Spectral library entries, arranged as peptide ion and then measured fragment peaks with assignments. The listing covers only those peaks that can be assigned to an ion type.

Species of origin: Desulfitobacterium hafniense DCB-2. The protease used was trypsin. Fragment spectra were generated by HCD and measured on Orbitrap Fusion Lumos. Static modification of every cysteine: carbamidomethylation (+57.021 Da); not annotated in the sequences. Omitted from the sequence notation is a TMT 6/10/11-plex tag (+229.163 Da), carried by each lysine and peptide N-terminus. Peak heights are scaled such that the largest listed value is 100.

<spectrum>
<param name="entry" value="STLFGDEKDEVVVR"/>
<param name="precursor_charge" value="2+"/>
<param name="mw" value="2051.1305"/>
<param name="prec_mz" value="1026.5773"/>
<mz_values>158.093 175.119 230.171 257.162 274.188 289.208 317.203 373.257 390.257 400.241 418.252 472.326 503.341 531.336 601.368 602.337 650.410 678.405 699.371 716.395 726.395 790.918 840.452 850.452 1018.070 1018.565 1073.652 1074.657 1202.696 1203.699 1374.744 1375.748 1451.792 1521.807</mz_values>
<intensity_values>8 64 100 9 11 21 41 17 20 9 50 33 14 31 94 7 8 13 7 8 10 9 9 34 8 12 13 13 34 38 16 20 7 8</intensity_values>
<annotation>"y1-NH3" "y1" "intact tag" "y2-NH3" "y2" "a1" "b1" "y3" "a2" "b2-H2O" "b2" "y4" "a3" "b3" "y5" "int DEK" "a4" "b4" "y6-NH3" "y6" "b9^2" "b10^2" "b11^2" "b6" "p-NH3^2" "p-NH3^2 isotope" "y7" "y7 isotope" "y8" "y8 isotope" "y10" "y10 isotope" "b9" "y11"</annotation>
</spectrum>
How sure: 0.99

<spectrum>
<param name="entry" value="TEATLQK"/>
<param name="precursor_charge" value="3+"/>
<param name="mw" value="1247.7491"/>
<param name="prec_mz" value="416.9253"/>
<mz_values>101.071 230.171 242.151 244.159 303.225 331.220 359.251 376.278 432.268 442.253 460.263 486.327 487.311 503.306 504.338 513.290 531.301 600.396 604.354 614.339 617.422 632.350 717.439 727.424 745.434</mz_values>
<intensity_values>5 35 1 9 5 18 2 85 18 4 100 9 52 24 81 2 91 2 26 57 11 60 3 2 2</intensity_values>
<annotation>"imm Q" "intact tag" "int LQ" "y2-NH3^2" "a1" "b1" "y1-NH3" "y1" "a2" "b2-H2O" "b2" "y2-H2O" "y2-NH3" "a3" "y2" "b3-H2O" "b3" "y3-NH3" "a4" "b4-H2O" "y3" "b4" "a5" "b5-H2O" "b5"</annotation>
</spectrum>
How sure: 0.99

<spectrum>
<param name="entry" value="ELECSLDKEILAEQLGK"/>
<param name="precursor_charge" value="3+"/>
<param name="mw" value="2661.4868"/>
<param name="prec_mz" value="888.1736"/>
<mz_values>201.087 230.171 331.219 359.214 376.277 433.299 444.304 472.299 487.310 546.384 573.347 600.394 601.342 657.416 674.443 713.480 717.392 733.378 761.373 781.914 785.475 794.001 803.486 820.411 830.395 838.456 848.405 874.523 894.998 930.517 933.495 961.490 987.607 995.038 1059.067 1076.517 1100.692 1229.735 1562.817</mz_values>
<intensity_values>4 100 19 42 16 42 7 16 7 22 6 5 27 9 18 3 15 9 14 52 4 20 20 6 4 25 16 30 19 12 6 10 25 15 9 52 12 8 4</intensity_values>
<annotation>"int AE" "intact tag" "a1" "b1" "y1" "y2" "a2" "b2" "int KE" "y3" "a3" "int KEI" "b3" "y4-NH3" "y4" "int KEIL" "b8^2" "a4" "b4" "b9^2" "y5-H2O" "y10^2" "y5" "a5" "b5-H2O" "b10^2" "b5" "y6" "b11^2" "b12^2" "a6" "b6" "y7" "b13^2" "b14^2" "b7" "y8" "y9" "b9"</annotation>
</spectrum>
How sure: 0.99

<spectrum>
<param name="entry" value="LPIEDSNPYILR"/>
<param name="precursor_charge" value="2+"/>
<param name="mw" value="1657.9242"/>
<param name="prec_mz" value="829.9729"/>
<mz_values>136.076 158.093 175.119 183.149 202.082 211.144 230.170 233.129 261.124 271.177 288.203 315.260 340.187 343.255 374.208 401.287 440.309 455.215 462.200 542.247 553.393 644.378 656.290 661.405 682.435 758.420 775.447 797.463 862.480 866.485 884.495 970.544 977.507 998.538 1106.551 1219.635 1298.679 1299.660 1316.687</mz_values>
<intensity_values>4 3 17 13 3 5 100 10 12 3 3 36 4 28 9 2 2 8 3 2 6 7 5 11 5 5 3 8 42 3 5 4 10 17 11 6 3 3 65</intensity_values>
<annotation>"imm Y" "y1-NH3" "y1" "int PI-CO" "int SN" "int PI" "intact tag" "int PY-CO" "int PY" "y2-NH3" "y2" "a1" "int PIE" "b1" "int PYI" "y3" "b2" "int PIED" "int SNPY" "int PIEDS" "b3" "y5-NH3" "int PIEDSN" "y5" "b4" "y6-NH3" "y6" "b5" "y7" "b6-H2O" "b6" "a7" "y8" "b7" "y9" "y10" "y11-H2O" "y11-NH3" "y11"</annotation>
</spectrum>
How sure: 0.99

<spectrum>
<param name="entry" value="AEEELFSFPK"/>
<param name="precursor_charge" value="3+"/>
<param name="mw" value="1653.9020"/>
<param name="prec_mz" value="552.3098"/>
<mz_values>102.055 120.081 207.114 217.098 230.171 235.109 237.169 273.214 301.209 376.278 402.257 430.253 473.331 531.301 559.296 620.401 660.344 670.329 688.339 707.433 773.429 783.413 801.423 854.502 920.498 948.493 1007.530 1017.514 1035.525</mz_values>
<intensity_values>2 60 7 5 14 3 19 1 4 26 2 8 100 4 19 6 14 2 79 9 9 3 45 2 3 8 2 18 5</intensity_values>
<annotation>"imm E" "imm F" "int FS-CO" "int FS-H2O" "intact tag" "int FS" "y2^2" "a1" "b1" "y1" "a2" "b2" "y2" "a3" "b3" "y3" "a4" "b4-H2O" "b4" "y4" "a5" "b5-H2O" "b5" "y5" "a6" "b6" "a7" "b7-H2O" "b7"</annotation>
</spectrum>
How sure: 0.99